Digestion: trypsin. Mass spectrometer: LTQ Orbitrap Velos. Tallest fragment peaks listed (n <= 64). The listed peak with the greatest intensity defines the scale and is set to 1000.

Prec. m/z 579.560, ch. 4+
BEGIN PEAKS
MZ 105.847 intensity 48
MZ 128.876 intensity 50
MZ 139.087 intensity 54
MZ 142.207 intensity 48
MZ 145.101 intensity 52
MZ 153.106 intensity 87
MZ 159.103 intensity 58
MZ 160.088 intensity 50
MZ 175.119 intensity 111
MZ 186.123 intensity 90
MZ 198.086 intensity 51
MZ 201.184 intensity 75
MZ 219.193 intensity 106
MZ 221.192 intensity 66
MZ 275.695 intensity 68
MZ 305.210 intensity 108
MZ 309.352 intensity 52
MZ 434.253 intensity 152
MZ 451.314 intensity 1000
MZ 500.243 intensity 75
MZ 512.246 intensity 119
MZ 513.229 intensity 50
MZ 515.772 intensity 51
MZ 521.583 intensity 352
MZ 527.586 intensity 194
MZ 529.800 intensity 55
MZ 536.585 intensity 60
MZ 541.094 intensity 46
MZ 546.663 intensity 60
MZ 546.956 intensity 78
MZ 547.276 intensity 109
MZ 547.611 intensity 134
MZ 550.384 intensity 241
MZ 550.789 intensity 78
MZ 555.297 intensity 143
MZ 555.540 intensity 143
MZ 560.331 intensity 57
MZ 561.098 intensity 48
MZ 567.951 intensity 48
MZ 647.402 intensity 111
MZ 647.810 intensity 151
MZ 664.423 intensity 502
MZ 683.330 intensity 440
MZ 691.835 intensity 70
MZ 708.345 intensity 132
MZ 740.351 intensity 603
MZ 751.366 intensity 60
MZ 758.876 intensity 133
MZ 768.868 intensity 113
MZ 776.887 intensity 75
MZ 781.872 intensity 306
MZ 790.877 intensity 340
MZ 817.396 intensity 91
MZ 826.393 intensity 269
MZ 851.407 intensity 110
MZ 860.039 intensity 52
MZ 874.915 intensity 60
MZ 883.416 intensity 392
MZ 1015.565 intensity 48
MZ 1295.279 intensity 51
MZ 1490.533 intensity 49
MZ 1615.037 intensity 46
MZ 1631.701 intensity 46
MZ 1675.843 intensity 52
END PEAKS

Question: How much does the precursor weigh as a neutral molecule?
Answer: Applying (m/z − 1.00728) × 4 yields 2314.211 Da.

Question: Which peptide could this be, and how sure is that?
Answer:
- [iTRAQ8plex]-ELAEM[Oxidation]RDEANTANVK[iTRAQ8plex]: very high

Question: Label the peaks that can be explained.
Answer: 275.695 = y2++ | 305.210 = intact tag | 434.253 = b1+ | 451.314 = y1+ | 550.384 = y2+ | 647.402 = y3-NH3+ | 647.810 = b8++ | 664.423 = y3+ | 683.330 = b9++ | 740.351 = b10++ | 781.872 = b11-H2O++ | 790.877 = b11++ | 817.396 = b12-H2O++ | 826.393 = b12++ | 883.416 = b13++

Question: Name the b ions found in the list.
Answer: b1, b8, b9, b10, b11, b12 and b13.

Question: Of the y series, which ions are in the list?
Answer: y1, y2 and y3.